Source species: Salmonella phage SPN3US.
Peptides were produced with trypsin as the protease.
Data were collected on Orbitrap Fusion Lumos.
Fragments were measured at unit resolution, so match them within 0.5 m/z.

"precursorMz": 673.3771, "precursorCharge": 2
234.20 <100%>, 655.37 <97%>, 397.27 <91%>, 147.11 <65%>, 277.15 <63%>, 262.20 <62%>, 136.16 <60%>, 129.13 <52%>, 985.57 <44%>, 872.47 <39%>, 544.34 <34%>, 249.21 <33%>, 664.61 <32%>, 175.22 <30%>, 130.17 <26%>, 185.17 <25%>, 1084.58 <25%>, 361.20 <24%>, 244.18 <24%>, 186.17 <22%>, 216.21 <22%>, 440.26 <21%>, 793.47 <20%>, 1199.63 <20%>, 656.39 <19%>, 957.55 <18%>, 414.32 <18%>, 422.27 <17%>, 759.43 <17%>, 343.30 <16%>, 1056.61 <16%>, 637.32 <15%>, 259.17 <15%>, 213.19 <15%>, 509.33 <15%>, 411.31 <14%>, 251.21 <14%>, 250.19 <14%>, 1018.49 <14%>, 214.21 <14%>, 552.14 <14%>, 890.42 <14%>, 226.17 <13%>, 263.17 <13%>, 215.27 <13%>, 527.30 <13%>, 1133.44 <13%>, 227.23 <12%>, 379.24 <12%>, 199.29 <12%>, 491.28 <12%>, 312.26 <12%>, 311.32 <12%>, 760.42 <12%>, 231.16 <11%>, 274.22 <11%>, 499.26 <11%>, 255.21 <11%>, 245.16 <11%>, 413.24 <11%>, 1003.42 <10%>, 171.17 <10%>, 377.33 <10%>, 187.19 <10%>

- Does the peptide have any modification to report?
  None to report.

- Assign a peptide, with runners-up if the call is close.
  NYVRPELIVDK
P(correct): 0.99
Lower-ranked matches: n/a

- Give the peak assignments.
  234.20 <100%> unassigned, 655.37 <97%> unassigned, 397.27 <91%> unassigned, 147.11 <65%> y1, 277.15 <63%> unassigned, 262.20 <62%> y2, 136.16 <60%> imm(Y), 129.13 <52%> y1-H2O, 985.57 <44%> b8, 872.47 <39%> b7, 544.34 <34%> unassigned, 249.21 <33%> unassigned, 664.61 <32%> parent-H2O^2, 175.22 <30%> unassigned, 130.17 <26%> unassigned, 185.17 <25%> unassigned, 1084.58 <25%> b9, 361.20 <24%> y3, 244.18 <24%> unassigned, 186.17 <22%> unassigned, 216.21 <22%> unassigned, 440.26 <21%> unassigned, 793.47 <20%> unassigned, 1199.63 <20%> b10, 656.39 <19%> unassigned, 957.55 <18%> a8, 414.32 <18%> unassigned, 422.27 <17%> unassigned, 759.43 <17%> b6, 343.30 <16%> unassigned, 1056.61 <16%> a9, 637.32 <15%> unassigned, 259.17 <15%> unassigned, 213.19 <15%> unassigned, 509.33 <15%> unassigned, 411.31 <14%> unassigned, 251.21 <14%> unassigned, 250.19 <14%> unassigned, 1018.49 <14%> unassigned, 214.21 <14%> unassigned, 552.14 <14%> unassigned, 890.42 <14%> unassigned, 226.17 <13%> unassigned, 263.17 <13%> unassigned, 215.27 <13%> unassigned, 527.30 <13%> unassigned, 1133.44 <13%> unassigned, 227.23 <12%> unassigned, 379.24 <12%> unassigned, 199.29 <12%> unassigned, 491.28 <12%> unassigned, 312.26 <12%> unassigned, 311.32 <12%> unassigned, 760.42 <12%> unassigned, 231.16 <11%> unassigned, 274.22 <11%> unassigned, 499.26 <11%> unassigned, 255.21 <11%> unassigned, 245.16 <11%> unassigned, 413.24 <11%> unassigned, 1003.42 <10%> unassigned, 171.17 <10%> unassigned, 377.33 <10%> b3, 187.19 <10%> unassigned